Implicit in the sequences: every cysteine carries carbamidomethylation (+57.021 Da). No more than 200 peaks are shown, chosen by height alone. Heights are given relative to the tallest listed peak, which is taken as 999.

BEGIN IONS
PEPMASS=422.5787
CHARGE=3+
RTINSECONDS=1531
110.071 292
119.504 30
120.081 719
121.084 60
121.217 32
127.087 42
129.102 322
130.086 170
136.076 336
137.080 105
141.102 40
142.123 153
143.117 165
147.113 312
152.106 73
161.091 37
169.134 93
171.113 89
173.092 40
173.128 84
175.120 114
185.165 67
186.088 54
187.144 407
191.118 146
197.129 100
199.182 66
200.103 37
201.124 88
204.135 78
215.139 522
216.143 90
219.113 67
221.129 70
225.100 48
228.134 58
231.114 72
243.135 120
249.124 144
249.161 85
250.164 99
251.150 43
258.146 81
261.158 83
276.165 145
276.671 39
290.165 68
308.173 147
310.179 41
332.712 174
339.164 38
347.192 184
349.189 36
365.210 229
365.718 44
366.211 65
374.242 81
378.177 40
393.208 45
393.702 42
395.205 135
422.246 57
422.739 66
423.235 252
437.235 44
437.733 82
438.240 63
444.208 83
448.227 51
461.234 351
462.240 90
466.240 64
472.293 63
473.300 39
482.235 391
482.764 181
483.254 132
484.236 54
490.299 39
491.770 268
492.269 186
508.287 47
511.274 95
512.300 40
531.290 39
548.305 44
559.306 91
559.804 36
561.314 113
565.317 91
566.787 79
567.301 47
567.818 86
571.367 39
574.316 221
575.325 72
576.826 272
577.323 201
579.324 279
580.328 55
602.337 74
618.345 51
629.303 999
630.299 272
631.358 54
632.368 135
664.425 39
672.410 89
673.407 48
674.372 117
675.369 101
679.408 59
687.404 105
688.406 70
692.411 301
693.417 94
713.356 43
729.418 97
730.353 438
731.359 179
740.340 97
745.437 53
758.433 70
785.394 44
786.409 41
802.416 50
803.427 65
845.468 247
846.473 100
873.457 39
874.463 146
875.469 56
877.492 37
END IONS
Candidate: LGIHSALLNAEK
Match confidence: confident
Monoisotopic mass: 1264.7139 Da
Error: +0.3 ppm
Matched intensity: 34%
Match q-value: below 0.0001
Neutral mass: 1264.714 Da
Order not fixed by the main ion series: A10-E11
Matched peaks:
* 147.113 = y1
* 347.192 = y3
* 461.234 = y4
* 574.316 = y5
* 687.404 = y6
* 758.433 = y7
* 845.468 = y8
* 491.770 = y9(2+)
* 548.305 = y10(2+)
* 576.826 = y11(2+)
* 171.113 = b2
* 508.287 = b5
* 579.324 = b6
* 290.165 = b6(2+)
* 692.411 = b7
* 129.102 = y1-18
* 130.086 = y1-17
* 258.146 = y2-18
* 444.208 = y4-17
* 482.764 = y9-18(2+)
* 483.254 = y9-17(2+)
* 567.818 = y11-18(2+)
* 561.314 = b6-18
* 143.117 = a2
* 308.173 = int(GIH)
* 395.205 = int(GIHS)
* 110.071 = imm H
* 462.240 = y4 13C
* 492.269 = y9(2+) 13C
* 575.325 = y5 13C
* 577.323 = y11(2+) 13C
* 580.328 = b6 13C
* 688.406 = y6 13C
* 693.417 = b7 13C
* 846.473 = y8 13C

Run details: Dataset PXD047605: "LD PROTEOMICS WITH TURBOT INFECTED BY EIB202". The biological material was derived from Scophthalmus maximus. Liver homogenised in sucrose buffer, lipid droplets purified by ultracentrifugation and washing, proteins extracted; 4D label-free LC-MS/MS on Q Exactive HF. Recorded for this sample: material: liver lipid droplets; time: 48 hours post-injection; treatment: PBS injection (control). The proteins were cleaved with trypsin. Instrument and fragmentation method: Q Exactive HF, HCD.